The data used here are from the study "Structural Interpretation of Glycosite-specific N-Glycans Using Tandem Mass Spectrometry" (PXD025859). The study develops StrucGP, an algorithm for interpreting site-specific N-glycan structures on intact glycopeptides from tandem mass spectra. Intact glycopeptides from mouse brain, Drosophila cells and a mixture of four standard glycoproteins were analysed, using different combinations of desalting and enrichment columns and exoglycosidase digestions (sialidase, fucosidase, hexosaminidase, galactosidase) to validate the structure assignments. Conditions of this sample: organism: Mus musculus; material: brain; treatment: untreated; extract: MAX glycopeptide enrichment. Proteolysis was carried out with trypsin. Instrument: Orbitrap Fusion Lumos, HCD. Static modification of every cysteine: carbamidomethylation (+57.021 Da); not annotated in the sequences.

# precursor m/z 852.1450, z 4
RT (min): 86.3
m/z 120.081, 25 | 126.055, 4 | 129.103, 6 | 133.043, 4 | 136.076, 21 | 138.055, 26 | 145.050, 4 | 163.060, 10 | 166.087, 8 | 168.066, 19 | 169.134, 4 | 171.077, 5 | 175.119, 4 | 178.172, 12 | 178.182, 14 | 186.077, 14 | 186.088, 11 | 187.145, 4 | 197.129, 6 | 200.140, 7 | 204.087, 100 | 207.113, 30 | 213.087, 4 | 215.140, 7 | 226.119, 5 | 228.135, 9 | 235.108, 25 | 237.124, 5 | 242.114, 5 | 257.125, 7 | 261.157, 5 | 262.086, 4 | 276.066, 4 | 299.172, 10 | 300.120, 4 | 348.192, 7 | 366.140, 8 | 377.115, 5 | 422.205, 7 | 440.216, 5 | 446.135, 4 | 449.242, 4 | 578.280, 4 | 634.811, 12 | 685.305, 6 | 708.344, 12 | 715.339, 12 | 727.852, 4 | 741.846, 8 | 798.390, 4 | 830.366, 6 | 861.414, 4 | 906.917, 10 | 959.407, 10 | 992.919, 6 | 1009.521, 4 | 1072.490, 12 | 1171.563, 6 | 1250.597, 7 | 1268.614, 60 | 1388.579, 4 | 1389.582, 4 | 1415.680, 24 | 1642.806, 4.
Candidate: AYITCDSFSSATESTAANIFPVLEDHTSENK
P(correct): 90%
Close rivals: none close
Modified residues: only the fixed ones
Share of listed intensity explained: 54%
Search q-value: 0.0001
Observed mass: 3404.551 Da
Residues the ladder does not order: A1-Y2, C5-A17, N18-I19, T27-E29, N30-K31
Assigned peaks:
261.157,y2
578.280,y5
715.339,y6
830.366,y7
959.407,y8
1072.490,y9
1171.563,y10
1268.614,y11
634.811,y11²⁺
1415.680,y12
708.344,y12²⁺
1642.806,y14
235.108,b2
348.192,b3
449.242,b4
129.103,y1-H2O
1250.597,y11-H2O
207.113,a2
169.134,internal-PV-CO
186.088,internal-AN
187.145,internal-IT-CO
197.129,internal-PV
200.140,internal-NI-CO
215.140,internal-IT
228.135,internal-NI
257.125,internal-AAN
262.086,internal-TC
276.066,internal-CD
299.172,internal-ANI
377.115,internal-TCD
120.081,Imm-F
133.043,Imm-C(cam)
136.076,Imm-Y